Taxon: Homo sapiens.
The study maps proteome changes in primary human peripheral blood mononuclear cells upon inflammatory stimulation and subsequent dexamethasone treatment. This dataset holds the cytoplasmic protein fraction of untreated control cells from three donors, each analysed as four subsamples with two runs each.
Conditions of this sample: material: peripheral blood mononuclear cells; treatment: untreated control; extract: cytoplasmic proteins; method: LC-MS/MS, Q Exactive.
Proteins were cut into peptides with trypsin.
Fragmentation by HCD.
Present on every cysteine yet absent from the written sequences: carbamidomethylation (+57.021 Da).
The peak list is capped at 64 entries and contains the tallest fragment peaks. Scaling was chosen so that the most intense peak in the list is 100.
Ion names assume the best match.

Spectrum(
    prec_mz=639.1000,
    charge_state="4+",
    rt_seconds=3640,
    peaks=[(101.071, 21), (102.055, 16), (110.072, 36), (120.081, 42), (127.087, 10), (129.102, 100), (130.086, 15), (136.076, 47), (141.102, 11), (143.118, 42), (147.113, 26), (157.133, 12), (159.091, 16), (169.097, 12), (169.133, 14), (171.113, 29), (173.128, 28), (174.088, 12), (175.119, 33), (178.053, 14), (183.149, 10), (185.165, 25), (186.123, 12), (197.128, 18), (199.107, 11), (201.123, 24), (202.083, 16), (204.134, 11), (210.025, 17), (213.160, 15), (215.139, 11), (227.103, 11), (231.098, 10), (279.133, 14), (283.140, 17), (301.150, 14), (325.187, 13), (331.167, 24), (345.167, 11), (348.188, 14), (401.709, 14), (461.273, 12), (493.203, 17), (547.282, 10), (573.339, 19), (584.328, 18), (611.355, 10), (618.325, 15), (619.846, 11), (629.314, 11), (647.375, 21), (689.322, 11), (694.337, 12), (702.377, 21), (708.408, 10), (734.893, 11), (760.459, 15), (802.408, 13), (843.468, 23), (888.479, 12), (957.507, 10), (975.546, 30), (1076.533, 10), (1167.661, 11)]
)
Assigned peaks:
147.113 → y1 +K
547.282 → y4 +N(deam)RE
618.325 → y5 +A
843.468 → y7 +PK
957.507 → y8 +N
1167.661 → y10 +PL
584.328 → y10++
619.846 → y11++ +A
734.893 → y13++ +TE
171.113 → b2 +VA
129.102 → y1-H2O
130.086 → y1-NH3
301.150 → y5-NH3++
143.118 → a2
325.187 → PLN internal
493.203 → PEEH internal
689.322 → PEEHPV internal
102.055 → imm(E)
110.072 → imm(H)
Possible identities:
#1 VAPEEHPVLLTEAPLNPKAN(deam)REK | highly likely
Chemical formula: C113H185N31O36
Monoisotopic mass: 2552.3599 Da
Intensity explained: 36%
Backbone bonds with an ion: 9 of 22